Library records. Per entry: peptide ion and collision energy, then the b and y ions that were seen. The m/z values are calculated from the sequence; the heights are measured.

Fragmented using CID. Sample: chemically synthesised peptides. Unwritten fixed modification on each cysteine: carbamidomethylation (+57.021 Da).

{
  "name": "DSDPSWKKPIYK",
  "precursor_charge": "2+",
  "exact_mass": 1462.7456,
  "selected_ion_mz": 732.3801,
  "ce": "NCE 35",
  "x": [310.176, 481.795, 502.178, 520.313, 521.254, 525.311, 573.837, 631.351, 648.408, 659.327, 674.867, 688.257, 776.503, 816.352, 944.447, 962.582, 1049.614, 1146.667, 1154.584, 1317.647],
  "y": [4, 3, 3, 12, 3, 2, 100, 4, 8, 4, 23, 5, 5, 2, 5, 3, 2, 2, 3, 3],
  "assignment": ["y2", "y7^2+", "b5", "y4", "b9^2+", "y8^2+", "y9^2+", "y10^2+", "y5", "b11^2+", "y11^2+", "b6", "y6", "b7", "b8", "y7", "y8", "y9", "b10", "b11"]
}

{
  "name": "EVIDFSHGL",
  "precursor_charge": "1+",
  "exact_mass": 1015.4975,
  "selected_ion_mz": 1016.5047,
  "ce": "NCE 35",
  "x": [326.182, 413.214, 457.229, 560.283, 604.298, 675.310, 691.330, 788.394, 828.389, 885.410, 887.462],
  "y": [40, 30, 3, 53, 7, 48, 11, 36, 78, 100, 10],
  "assignment": ["y3", "y4", "b4", "y5", "b5", "y6", "b6", "y7", "b7", "b8", "y8"]
}

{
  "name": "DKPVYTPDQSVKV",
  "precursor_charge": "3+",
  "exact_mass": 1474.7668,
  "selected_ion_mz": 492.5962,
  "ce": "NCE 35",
  "x": [171.095, 216.644, 246.181, 338.187, 341.182, 345.250, 352.684, 386.714, 401.211, 432.282, 440.250, 458.724, 518.769, 522.753, 560.340, 566.269, 568.303, 615.804, 675.367, 679.851, 680.877, 704.361, 772.420, 1230.600],
  "y": [8, 3, 5, 24, 3, 3, 17, 100, 4, 8, 3, 12, 9, 4, 8, 2, 2, 7, 7, 45, 14, 46, 32, 1],
  "assignment": ["b3^2+", "y4^2+", "y2", "y6^2+", "b3", "y3", "b6^2+", "y7^2+", "b7^2+", "y4", "b4", "b8^2+", "y9^2+", "b9^2+", "y5", "b10^2+", "y10^2+", "b11^2+", "y6", "b12^2+", "y12^2+", "b6", "y7", "b11"]
}

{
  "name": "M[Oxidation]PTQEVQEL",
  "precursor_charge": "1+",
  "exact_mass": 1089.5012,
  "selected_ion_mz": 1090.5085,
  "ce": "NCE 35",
  "x": [389.203, 474.202, 488.271, 603.244, 617.314, 702.313, 745.373, 830.371, 846.420, 943.473, 959.414],
  "y": [4, 9, 3, 28, 2, 68, 15, 42, 13, 5, 100],
  "assignment": ["y3", "b4", "y4", "b5", "y5", "b6", "y6", "b7", "y7", "y8", "b8"]
}

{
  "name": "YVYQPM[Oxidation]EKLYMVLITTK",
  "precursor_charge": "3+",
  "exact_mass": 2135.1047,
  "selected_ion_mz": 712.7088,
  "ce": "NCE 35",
  "x": [263.139, 349.208, 426.202, 462.292, 528.247, 541.320, 554.261, 575.376, 584.789, 605.367, 651.314, 666.321, 669.889, 674.445, 731.841, 781.375, 791.933, 798.349, 805.485, 837.917, 855.962, 894.459, 927.392, 937.494, 968.549, 987.028, 1081.633, 1168.571],
  "y": [8, 4, 3, 7, 1, 1, 5, 7, 6, 2, 2, 7, 3, 8, 4, 9, 30, 1, 9, 5, 4, 5, 1, 100, 7, 5, 1, 2],
  "assignment": ["b2", "y3", "b3", "y4", "b8^2+", "y9^2+", "b4", "y5", "b9^2+", "y10^2+", "b5", "b10^2+", "y11^2+", "y6", "b11^2+", "b12^2+", "y13^2+", "b6", "y7", "b13^2+", "y14^2+", "b14^2+", "b7", "y15^2+", "y8", "y16^2+", "y9", "b9"]
}

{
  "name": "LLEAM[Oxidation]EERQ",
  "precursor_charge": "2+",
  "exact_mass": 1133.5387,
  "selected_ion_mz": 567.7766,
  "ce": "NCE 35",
  "x": [227.175, 303.178, 354.653, 356.218, 390.171, 427.255, 432.220, 454.693, 494.742, 511.235, 561.263, 703.333, 708.298, 779.335, 832.376, 908.378, 988.477, 1021.462],
  "y": [31, 25, 3, 12, 3, 10, 19, 22, 33, 34, 78, 13, 52, 100, 15, 96, 45, 4],
  "assignment": ["b2", "y2", "y5^2+", "b3", "y6^2+", "b4", "y3", "y7^2+", "b8^2+", "y8^2+", "y4", "b6", "y5", "y6", "b7", "y7", "b8", "y8"]
}

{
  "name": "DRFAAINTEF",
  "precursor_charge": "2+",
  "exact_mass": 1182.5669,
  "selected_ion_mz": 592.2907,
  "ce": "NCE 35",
  "x": [272.135, 295.129, 394.706, 396.177, 419.204, 445.230, 490.241, 510.219, 561.278, 623.304, 674.362, 694.341, 765.378, 788.405, 889.453, 912.446, 1018.495],
  "y": [2, 5, 1, 7, 2, 7, 11, 100, 18, 8, 75, 6, 2, 17, 16, 4, 37],
  "assignment": ["b2", "y2", "b7^2+", "y3", "b3", "b8^2+", "b4", "y4", "b5", "y5", "b6", "y6", "y7", "b7", "b8", "y8", "b9"]
}

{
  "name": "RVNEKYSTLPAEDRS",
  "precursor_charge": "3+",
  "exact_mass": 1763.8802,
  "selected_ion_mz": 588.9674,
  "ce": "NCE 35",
  "x": [262.151, 337.659, 370.220, 377.178, 394.201, 395.714, 439.230, 488.241, 489.754, 499.262, 506.221, 546.296, 569.772, 577.258, 627.357, 630.341, 633.820, 674.310, 694.862, 752.376, 787.394, 790.421, 877.453, 888.442, 975.474, 1091.584],
  "y": [2, 12, 2, 4, 2, 3, 6, 2, 4, 7, 8, 20, 3, 21, 8, 1, 1, 100, 2, 4, 5, 3, 2, 3, 4, 5],
  "assignment": ["y2", "y6^2+", "b3", "y3", "y7^2+", "b6^2+", "b7^2+", "y9^2+", "b8^2+", "b4", "y4", "b9^2+", "y10^2+", "y5", "b5", "b11^2+", "y11^2+", "y6", "b12^2+", "b13^2+", "y7", "b6", "b7", "y8", "y9", "b9"]
}

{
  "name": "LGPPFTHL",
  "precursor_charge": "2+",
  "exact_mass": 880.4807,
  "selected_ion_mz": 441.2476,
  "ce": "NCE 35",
  "x": [171.113, 356.195, 375.700, 384.706, 614.330, 711.382, 768.404],
  "y": [1, 100, 2, 3, 5, 4, 2],
  "assignment": ["b2", "y6^2+", "b7^2+", "y7^2+", "y5", "y6", "y7"]
}

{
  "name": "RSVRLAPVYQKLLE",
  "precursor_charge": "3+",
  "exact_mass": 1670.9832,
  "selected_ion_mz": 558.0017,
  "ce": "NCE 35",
  "x": [250.159, 261.145, 342.219, 374.229, 440.280, 495.287, 502.324, 521.811, 530.805, 585.841, 587.348, 612.394, 630.382, 649.888, 665.398, 683.431, 706.430, 714.932, 758.448, 762.972, 780.484, 793.445],
  "y": [3, 13, 5, 2, 13, 6, 6, 65, 8, 73, 8, 5, 3, 87, 6, 5, 100, 22, 5, 51, 3, 3],
  "assignment": ["b4^2+", "y2", "b6^2+", "y3", "b8^2+", "y8^2+", "y4", "b9^2+", "y9^2+", "b10^2+", "y10^2+", "b5", "y5", "b11^2+", "y11^2+", "b6", "b12^2+", "y12^2+", "y13^2+", "b13^2+", "b7", "y6"]
}

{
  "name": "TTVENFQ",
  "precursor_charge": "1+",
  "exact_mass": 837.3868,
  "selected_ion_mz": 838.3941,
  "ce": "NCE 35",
  "x": [294.145, 408.188, 431.214, 537.230, 545.257, 636.299, 692.325],
  "y": [10, 14, 7, 19, 29, 30, 100],
  "assignment": ["y2", "y3", "b4", "y4", "b5", "y5", "b6"]
}

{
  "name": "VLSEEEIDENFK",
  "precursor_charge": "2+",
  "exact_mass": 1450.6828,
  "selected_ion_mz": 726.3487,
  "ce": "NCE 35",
  "x": [213.160, 294.181, 300.192, 383.193, 408.224, 429.234, 512.235, 537.267, 558.277, 576.756, 620.272, 652.294, 676.814, 687.320, 765.378, 800.404, 894.420, 915.431, 1023.463, 1044.473, 1152.505, 1158.516, 1239.538, 1305.584, 1352.622],
  "y": [4, 8, 4, 2, 15, 4, 3, 27, 10, 3, 20, 81, 20, 22, 44, 26, 57, 18, 47, 9, 19, 6, 100, 10, 2],
  "assignment": ["b2", "y2", "b3", "y6^2+", "y3", "b4", "y8^2+", "y4", "b5", "y9^2+", "y10^2+", "y5", "y11^2+", "b6", "y6", "b7", "y7", "b8", "y8", "b9", "y9", "b10", "y10", "b11", "y11"]
}

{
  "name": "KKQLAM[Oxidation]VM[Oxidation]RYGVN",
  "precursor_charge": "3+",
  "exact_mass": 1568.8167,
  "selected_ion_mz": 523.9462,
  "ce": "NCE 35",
  "x": [232.129, 257.197, 285.192, 358.710, 378.179, 385.256, 408.244, 427.713, 452.214, 481.762, 501.231, 536.749, 559.812, 569.377, 593.291, 608.315, 641.344, 657.321, 669.855, 716.412, 719.389, 721.368, 755.350, 815.481, 854.419],
  "y": [1, 1, 1, 3, 1, 4, 6, 5, 2, 9, 5, 1, 5, 5, 2, 6, 10, 2, 27, 2, 100, 14, 9, 5, 6],
  "assignment": ["y2", "b2", "b5^2+", "b6^2+", "y6^2+", "b3", "b7^2+", "y7^2+", "y4", "b8^2+", "y8^2+", "y9^2+", "b9^2+", "b5", "y10^2+", "y5", "b10^2+", "y11^2+", "b11^2+", "b6", "b12^2+", "y12^2+", "y6", "b7", "y7"]
}

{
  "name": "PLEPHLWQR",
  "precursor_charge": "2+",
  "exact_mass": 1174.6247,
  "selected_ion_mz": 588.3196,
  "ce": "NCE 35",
  "x": [211.144, 303.178, 340.187, 370.204, 418.730, 483.251, 489.257, 539.793, 574.298, 602.341, 687.382, 739.400, 836.453, 873.462, 965.495, 1001.520, 1078.579],
  "y": [13, 3, 28, 9, 12, 10, 12, 6, 4, 7, 7, 4, 100, 3, 17, 3, 2],
  "assignment": ["b2", "y2", "b3", "y5^2+", "y6^2+", "y7^2+", "y3", "y8^2+", "b5", "y4", "b6", "y5", "y6", "b7", "y7", "b8", "y8"]
}